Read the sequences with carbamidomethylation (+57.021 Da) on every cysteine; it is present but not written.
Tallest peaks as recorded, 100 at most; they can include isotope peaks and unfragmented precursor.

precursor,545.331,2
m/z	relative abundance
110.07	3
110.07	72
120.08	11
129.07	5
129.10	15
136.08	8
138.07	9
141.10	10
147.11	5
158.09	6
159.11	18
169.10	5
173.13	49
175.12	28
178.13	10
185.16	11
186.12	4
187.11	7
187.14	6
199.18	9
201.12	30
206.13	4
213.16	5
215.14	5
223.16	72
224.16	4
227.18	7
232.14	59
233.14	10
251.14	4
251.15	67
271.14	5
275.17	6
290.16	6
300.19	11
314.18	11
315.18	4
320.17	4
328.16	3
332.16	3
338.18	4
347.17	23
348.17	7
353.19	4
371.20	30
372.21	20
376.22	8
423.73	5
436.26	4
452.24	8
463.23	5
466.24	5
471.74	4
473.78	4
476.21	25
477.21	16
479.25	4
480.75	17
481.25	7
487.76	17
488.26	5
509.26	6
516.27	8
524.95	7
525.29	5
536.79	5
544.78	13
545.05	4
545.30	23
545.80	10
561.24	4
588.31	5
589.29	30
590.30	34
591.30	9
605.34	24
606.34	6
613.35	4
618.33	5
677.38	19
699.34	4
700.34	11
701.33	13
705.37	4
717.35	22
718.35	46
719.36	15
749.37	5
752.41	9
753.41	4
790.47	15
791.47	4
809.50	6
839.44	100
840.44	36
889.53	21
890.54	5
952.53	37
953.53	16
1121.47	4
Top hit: TVVLTSLTAGK
Conf.: 90%
Modifications: none | Theoretical neutral mass: 1088.6441 Da | Intensity explained: 14% | Cleavages seen: 6 of 10 | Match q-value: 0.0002 | Protein: FK506-binding protein (A0A0F7SIZ7) | Location: 87-97 | Measured neutral mass: 1088.647 Da
Identified fragments: 173.13 a2; 201.12 b2; 889.53 y9; 677.38 y7; 129.10 y1-H2O; 790.47 y8; 300.19 b3; 376.22 y4; 187.11 y2-NH3; 275.17 y3; 890.54 y9 isotope; 147.11 y1; 436.26 y9-H2O(2+); 186.12 y2-H2O; 791.47 y8 isotope
Probably co-isolated: HLSFPAYVR (2+), giving 175.12 y1; 251.15 b2; 338.18 b3; 605.34 y5; 752.41 y6; 839.44 y7; 952.53 y8

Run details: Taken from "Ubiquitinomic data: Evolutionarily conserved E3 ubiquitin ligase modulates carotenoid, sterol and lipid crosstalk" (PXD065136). Species sampled: Phaffia rhodozyma. Protein digestion was performed with trypsin. Tandem mass spectra were obtained on Q Exactive HF-X by means of HCD fragmentation.